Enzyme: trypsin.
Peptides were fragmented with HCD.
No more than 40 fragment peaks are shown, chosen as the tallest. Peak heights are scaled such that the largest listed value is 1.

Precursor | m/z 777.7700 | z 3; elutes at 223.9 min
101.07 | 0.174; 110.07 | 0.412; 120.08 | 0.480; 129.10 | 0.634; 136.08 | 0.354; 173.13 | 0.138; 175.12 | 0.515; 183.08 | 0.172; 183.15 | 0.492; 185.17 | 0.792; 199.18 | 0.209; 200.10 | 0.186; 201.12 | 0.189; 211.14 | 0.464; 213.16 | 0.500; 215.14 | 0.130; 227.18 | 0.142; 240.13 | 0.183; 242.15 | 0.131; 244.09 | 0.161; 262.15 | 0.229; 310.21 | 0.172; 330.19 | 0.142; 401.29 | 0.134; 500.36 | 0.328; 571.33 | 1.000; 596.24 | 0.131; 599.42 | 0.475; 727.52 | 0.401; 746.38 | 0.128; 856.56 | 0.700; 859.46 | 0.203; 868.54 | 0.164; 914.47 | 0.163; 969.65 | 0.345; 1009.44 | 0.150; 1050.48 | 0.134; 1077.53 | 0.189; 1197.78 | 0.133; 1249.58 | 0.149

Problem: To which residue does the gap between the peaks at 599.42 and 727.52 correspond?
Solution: The step is 128.10; lysine (K) has residue mass 128.09 and matches it.

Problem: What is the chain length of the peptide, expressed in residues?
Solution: Length: 21 residues.

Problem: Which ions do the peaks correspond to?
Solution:
ion	m/z
y(1) +R	175.12
y(3) +IL	401.29
y(4) +V	500.36
y(5) +V	599.42
y(6) +K	727.52
y(7) +E	856.56
y(8) +I	969.65
y(15)^2	868.54
b(2) +AQ	200.10
b(6)	596.24
b(12)	1249.58
b(2)-NH3	183.08
immonium Q	101.07
immonium H	110.07

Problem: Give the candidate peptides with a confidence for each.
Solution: AQDGSHPLSLQDLIEKVVILR
Assignment confidence: 99%

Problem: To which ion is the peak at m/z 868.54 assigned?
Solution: Assignment for m/z 868.54: y(15)^2, i.e. the last 15 residues (PLSLQDLIEKVVILR), charge 2+.